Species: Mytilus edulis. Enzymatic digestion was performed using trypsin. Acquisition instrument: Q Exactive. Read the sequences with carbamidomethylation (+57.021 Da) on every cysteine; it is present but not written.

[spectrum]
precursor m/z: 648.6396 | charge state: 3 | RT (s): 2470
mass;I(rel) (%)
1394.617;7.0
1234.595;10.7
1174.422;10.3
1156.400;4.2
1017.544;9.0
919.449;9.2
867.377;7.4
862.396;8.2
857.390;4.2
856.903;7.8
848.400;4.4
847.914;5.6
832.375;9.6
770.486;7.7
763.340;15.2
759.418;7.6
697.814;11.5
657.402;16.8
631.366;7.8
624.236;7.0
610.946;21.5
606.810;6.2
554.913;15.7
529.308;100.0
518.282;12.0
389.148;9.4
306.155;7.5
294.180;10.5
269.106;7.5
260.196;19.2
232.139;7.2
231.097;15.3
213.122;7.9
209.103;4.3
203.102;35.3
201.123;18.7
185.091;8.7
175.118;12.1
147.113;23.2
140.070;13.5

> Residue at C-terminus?
R, that is, arginine.

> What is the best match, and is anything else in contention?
{"IPAHMCGCCSLKPTVGR": "99%"}

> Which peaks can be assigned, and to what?
175.118 = y1, 201.123 = int. SL, 209.103 = int. AH, 232.139 = y2, 269.106 = int. HM, 306.155 = int. PAH, 529.308 = y5, 554.913 = y14+++, 610.946 = y16+++, 657.402 = y6, 697.814 = y12++, 763.340 = y13++, 770.486 = y7, 867.377 = y15++, 1017.544 = y9, 1156.400 = b10-H2O, 1174.422 = b10, 1234.595 = y11, 1394.617 = y12